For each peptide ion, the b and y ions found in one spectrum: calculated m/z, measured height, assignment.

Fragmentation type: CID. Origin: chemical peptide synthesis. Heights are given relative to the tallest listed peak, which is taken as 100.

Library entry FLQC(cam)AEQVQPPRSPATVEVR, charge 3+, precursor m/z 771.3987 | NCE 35
261.160;3 b2+
274.187;3 y2+
386.222;1 y7++
389.218;12 b3+
403.230;1 y3+
502.298;3 y4+
507.788;2 y9++
549.249;8 b4+
556.315;5 y10++
603.346;3 y5+
604.841;100 y11++
620.286;11 b5+
668.870;50 y12++
674.383;2 y6+
718.404;41 y13++
727.864;12 b12++
749.329;14 b6+
782.434;29 y14++
846.955;47 y15++
855.425;2 b15++
858.468;2 y8+
877.387;7 b7+
882.474;42 y16++
905.949;2 b16++
955.483;3 b17++
962.489;76 y17++
976.456;18 b8+
1014.569;3 y9+
1020.004;8 b18++
1026.518;37 y18++
1069.539;2 b19++
1083.060;6 y19++
1104.514;31 b9+
1298.620;1 b11+

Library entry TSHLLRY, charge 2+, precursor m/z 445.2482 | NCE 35
182.081;2 y1+
189.087;1 b2+
326.146;8 b3+
338.182;4 y2+
351.208;100 y5++
354.711;13 b6++
394.724;10 y6++
439.230;2 b4+
451.266;12 y3+
552.314;2 b5+
564.350;22 y4+
701.409;7 y5+
708.415;1 b6+

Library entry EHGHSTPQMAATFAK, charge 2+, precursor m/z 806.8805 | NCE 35
461.189;10 b4+
466.266;10 y4+
537.303;10 y5+
548.221;10 b5+
608.340;10 y6+
645.319;20 y12++
649.269;20 b6+
673.830;50 y13++
733.828;30 b14++
742.359;100 y14++
964.492;100 y9+
1065.540;50 y10+
1152.572;70 y11+
1289.631;20 y12+
1346.652;40 y13+

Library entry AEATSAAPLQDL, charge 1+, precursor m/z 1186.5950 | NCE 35
375.187;2 y3+
585.324;100 y5+
602.278;7 b7+
656.361;30 y6+
727.398;5 y7+
812.415;8 b9+
814.430;8 y8+
915.478;5 y9+
940.473;19 b10+
986.515;8 y10+
1055.500;19 b11+

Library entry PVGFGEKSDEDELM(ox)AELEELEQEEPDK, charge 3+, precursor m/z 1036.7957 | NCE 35
359.193;20 y3+
401.218;1 b4+
488.235;11 y4+
581.257;3 b11++
587.282;5 b6+
617.278;7 y5+
679.820;1 y11++
702.320;3 b13++
715.377;4 b7+
744.341;2 y12++
745.336;17 y6+
775.838;5 b14++
779.860;2 y13++
802.409;4 b8+
811.356;4 b15++
853.377;3 y14++
874.379;32 y7+
875.877;24 b16++
909.919;2 y15++
917.436;5 b9+
932.419;26 b17++
974.441;3 y16++
987.463;20 y8+
996.941;26 b18++
1046.479;7 b10+
1061.462;20 b19++
1096.475;3 y18++
1116.505;24 y9+
1118.004;21 b20++
1153.989;2 y19++
1161.506;7 b11+
1182.525;25 b21++
1197.505;2 y20++
1245.548;25 y10+
1246.555;34 b22++
1261.552;2 y21++
1290.548;7 b12+
1311.076;42 b23++
1354.584;4 y23++
1358.632;19 y11+
1375.597;100 b24++
1403.633;8 b13+
1424.124;3 b25++
1456.629;8 y25++
1481.637;9 b26++
1487.675;6 y12+
1550.668;3 b14+
1558.712;6 y13+
1621.705;2 b15+
1705.747;2 y14+
1750.748;3 b16+
1863.832;1 b17+

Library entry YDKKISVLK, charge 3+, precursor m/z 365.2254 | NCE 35
130.602;8 y2++
147.113;9 y1+
223.652;2 y4++
260.197;8 y2+
268.147;4 b4++
279.098;27 b2+
280.194;14 y5++
324.689;22 b5++
344.242;9 y6++
359.265;100 y3+
407.193;3 b3+
408.289;72 y7++
417.740;4 b7++
446.297;31 y4+
465.803;26 y8++
474.282;14 b8++
535.287;8 b4+
559.381;7 y5+
648.372;2 b5+
687.476;4 y6+

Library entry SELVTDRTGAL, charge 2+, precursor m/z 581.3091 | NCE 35
203.139;3 y2+
217.082;17 b2+
260.160;2 y3+
330.166;34 b3+
361.208;7 y4+
401.209;11 b7++
429.234;28 b4+
451.733;1 b8++
473.272;24 y9++
480.243;1 b9++
515.762;57 b10++
517.309;7 y5+
530.282;8 b5+
537.793;3 y10++
632.336;20 y6+
645.309;2 b6+
733.384;100 y7+
801.410;16 b7+
832.452;38 y8+
902.458;9 b8+
945.536;23 y9+
959.479;8 b9+
1030.516;12 b10+

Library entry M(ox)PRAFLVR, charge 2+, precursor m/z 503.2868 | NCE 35
175.119;69 y1+
245.095;10 b2+
274.187;8 y2+
303.192;5 y5++
310.155;3 b5++
366.697;3 b6++
381.243;20 y6++
387.271;15 y3+
401.197;8 b3+
416.231;15 b7++
429.769;20 y7++
534.340;8 y4+
605.377;38 y5+
619.302;15 b5+
732.386;34 b6+
761.478;3 y6+
831.455;100 b7+
858.531;15 y7+

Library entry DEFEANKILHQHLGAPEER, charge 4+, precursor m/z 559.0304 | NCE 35
175.119;1 y1+
217.106;5 y3++
245.077;8 b2+
265.632;9 y4++
304.162;3 y2+
386.203;3 y7++
392.145;2 b3+
433.204;2 y3+
467.253;2 y12+++
488.241;3 b12+++
509.951;2 y13+++
518.762;1 y9++
521.188;2 b4+
525.935;10 b13+++
530.257;19 y4+
544.943;9 b14+++
547.966;4 y14+++
568.622;3 b15+++
571.645;7 y15+++
587.292;8 y10++
592.225;2 b5+
601.294;3 y5+
614.659;13 y16+++
643.834;10 y11++
658.315;17 y6+
663.682;100 y17+++
687.001;5 b18+++
700.376;3 y12++
706.696;3 y18+++
731.857;20 b12++
771.400;2 y7+
788.399;2 b13++
816.910;3 b14++
834.363;2 b7+
852.429;11 b15++
908.458;2 y8+
947.447;1 b8+

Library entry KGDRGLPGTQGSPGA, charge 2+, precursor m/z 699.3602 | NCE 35
244.129;34 y3+
301.151;4 b3+
331.161;4 y4+
388.183;2 y5+
441.743;1 b9++
457.252;4 b4+
505.773;4 b10++
514.273;3 b5+
516.241;4 y6+
534.283;4 b11++
577.799;30 b12++
617.289;6 y7+
626.326;12 b13++
627.357;100 b6+
635.313;3 y14++
654.836;14 b14++
674.310;2 y8+
724.410;7 b7+
771.363;92 y9+
781.432;6 b8+
882.479;8 b9+
884.447;2 y10+
941.469;3 y11+
1010.538;22 b10+
1067.559;10 b11+
1097.570;11 y12+
1154.591;48 b12+
1212.597;2 y13+
1269.618;10 y14+

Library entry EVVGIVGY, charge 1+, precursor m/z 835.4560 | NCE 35
328.187;5 b3+
338.171;6 y3+
385.208;12 b4+
451.255;3 y4+
498.292;82 b5+
508.277;11 y5+
597.361;100 b6+
607.345;29 y6+
654.382;64 b7+

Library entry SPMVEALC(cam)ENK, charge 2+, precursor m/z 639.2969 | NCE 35
185.092;2 b2+
261.156;8 y2+
316.133;11 b3+
390.198;7 y3+
415.201;25 b4+
481.734;2 y8++
544.244;23 b5+
547.254;23 y9++
550.229;42 y4+
595.781;25 y10++
615.281;18 b6+
663.313;27 y5+
728.365;29 b7+
734.350;42 y6+
863.393;100 y7+
888.395;12 b8+
962.461;33 y8+
1017.438;11 b9+
1093.502;21 y9+
1131.481;8 b10+